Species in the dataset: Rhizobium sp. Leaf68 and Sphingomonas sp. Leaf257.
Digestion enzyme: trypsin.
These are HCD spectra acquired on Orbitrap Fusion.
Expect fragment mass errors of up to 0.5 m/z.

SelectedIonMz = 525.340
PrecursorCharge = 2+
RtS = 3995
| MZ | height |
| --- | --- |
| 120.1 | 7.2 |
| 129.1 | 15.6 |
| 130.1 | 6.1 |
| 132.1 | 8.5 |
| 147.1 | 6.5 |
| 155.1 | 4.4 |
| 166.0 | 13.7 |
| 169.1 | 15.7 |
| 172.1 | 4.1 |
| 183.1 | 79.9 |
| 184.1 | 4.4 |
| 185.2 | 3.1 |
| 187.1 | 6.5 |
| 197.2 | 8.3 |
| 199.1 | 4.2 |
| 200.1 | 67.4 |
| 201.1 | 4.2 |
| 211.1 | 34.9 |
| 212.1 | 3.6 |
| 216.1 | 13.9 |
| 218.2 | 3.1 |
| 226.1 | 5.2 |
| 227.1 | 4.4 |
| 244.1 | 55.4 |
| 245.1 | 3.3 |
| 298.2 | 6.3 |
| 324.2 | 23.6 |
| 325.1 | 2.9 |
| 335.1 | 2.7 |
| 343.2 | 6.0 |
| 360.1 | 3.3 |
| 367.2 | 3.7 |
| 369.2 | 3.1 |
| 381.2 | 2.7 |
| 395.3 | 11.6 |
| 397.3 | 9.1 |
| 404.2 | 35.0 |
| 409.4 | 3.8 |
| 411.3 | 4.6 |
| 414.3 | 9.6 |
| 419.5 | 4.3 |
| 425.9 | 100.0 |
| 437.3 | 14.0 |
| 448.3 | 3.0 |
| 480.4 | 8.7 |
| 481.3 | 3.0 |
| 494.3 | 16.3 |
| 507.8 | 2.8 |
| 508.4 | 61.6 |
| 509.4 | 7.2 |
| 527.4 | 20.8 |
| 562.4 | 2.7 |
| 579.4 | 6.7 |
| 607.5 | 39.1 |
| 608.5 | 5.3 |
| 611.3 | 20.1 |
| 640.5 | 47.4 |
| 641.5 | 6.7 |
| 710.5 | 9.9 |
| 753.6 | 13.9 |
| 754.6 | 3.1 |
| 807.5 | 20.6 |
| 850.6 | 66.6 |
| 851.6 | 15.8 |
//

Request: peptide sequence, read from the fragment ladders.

Given a precursor m/z of 525.340 and a charge of 2+, the neutral mass equals 1048.665 Da.

With water plus a proton (19.018) as the starting point, the y ladder from the C-terminus reads:
y1 147.1: +128.1 = K/Q
y2 244.1: +97.0 = P
y3 343.2: +99.1 = V
y4 414.3: +71.1 = A
y5 527.4: +113.1 = L/I
y6 640.5: +113.1 = L/I
y7 753.6: +113.1 = L/I
y8 850.6: +97.0 = P
Subtract the last y ion from the whole peptide (MH+): 199.1 = a gap consistent with A + K/Q

Together the steps give {199.1}PLLLAVP(K/Q), with each open stretch written as its mass. Read L as L or I.

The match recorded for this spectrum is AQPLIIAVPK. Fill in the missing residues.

199.1: AQ, 199.096 by calculation
Whole peptide: calculated 1048.664 Da, measured 1048.665.

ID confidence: high
What each peak is: {"147.1": "y1+ +K", "244.1": "y2+ +P", "343.2": "y3+ +V", "414.3": "y4+ +A", "527.4": "y5+ +I", "640.5": "y6+ +I", "753.6": "y7+ +L", "850.6": "y8+ +P", "425.9": "y8++", "200.1": "b2+ +AQ", "129.1": "y1-H2O+", "226.1": "y2-H2O+", "397.3": "y4-NH3+", "183.1": "b2-NH3+", "172.1": "a2+", "641.5": "y6+ iso1", "754.6": "y7+ iso1", "851.6": "y8+ iso1"}